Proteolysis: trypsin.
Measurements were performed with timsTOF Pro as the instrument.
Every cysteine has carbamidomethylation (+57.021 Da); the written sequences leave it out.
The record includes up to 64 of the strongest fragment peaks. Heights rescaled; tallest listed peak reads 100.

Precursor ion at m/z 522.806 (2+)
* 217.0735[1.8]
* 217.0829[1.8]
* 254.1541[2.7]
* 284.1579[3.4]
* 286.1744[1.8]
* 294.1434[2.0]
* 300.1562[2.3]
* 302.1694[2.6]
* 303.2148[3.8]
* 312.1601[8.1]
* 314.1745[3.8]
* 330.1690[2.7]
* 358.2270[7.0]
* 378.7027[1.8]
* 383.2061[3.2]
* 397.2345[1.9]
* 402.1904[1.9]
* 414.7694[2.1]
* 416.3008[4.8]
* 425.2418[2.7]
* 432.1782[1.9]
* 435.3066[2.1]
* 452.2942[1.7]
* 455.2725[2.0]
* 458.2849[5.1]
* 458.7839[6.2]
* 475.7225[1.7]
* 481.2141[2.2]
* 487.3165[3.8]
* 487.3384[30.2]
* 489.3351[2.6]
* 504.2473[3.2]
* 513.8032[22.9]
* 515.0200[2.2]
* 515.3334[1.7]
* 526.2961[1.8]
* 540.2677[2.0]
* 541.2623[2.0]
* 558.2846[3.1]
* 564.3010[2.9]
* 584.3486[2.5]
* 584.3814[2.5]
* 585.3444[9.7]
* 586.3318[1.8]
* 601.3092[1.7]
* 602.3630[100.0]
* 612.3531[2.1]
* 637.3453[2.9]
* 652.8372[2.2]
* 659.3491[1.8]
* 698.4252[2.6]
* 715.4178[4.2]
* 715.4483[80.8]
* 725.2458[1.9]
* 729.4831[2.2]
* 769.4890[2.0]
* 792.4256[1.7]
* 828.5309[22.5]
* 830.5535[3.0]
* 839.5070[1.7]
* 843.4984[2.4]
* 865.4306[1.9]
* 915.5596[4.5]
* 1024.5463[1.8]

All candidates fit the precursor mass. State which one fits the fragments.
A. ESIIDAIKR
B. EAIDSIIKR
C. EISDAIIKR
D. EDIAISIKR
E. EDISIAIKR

A.

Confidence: high, 99%
Fragment ions:
  602.3630 y5
  715.4483 y6
  487.3384 y4
  513.8032 prec-H2O²⁺
  828.5309 y7
  585.3444 y5-NH3
  312.1601 b3-H2O
  358.2270 y6²⁺
  458.2849 y8²⁺
  416.3008 y3
  915.5596 y8
  303.2148 y2
  558.2846 b5
  330.1690 b3
  425.2418 b4-H2O
  302.1694 a3
  698.4252 y6-NH3
  584.3486 y5-H2O
  300.1562 int IDA
  414.7694 y7²⁺
  540.2677 b5-H2O
  217.0829 b2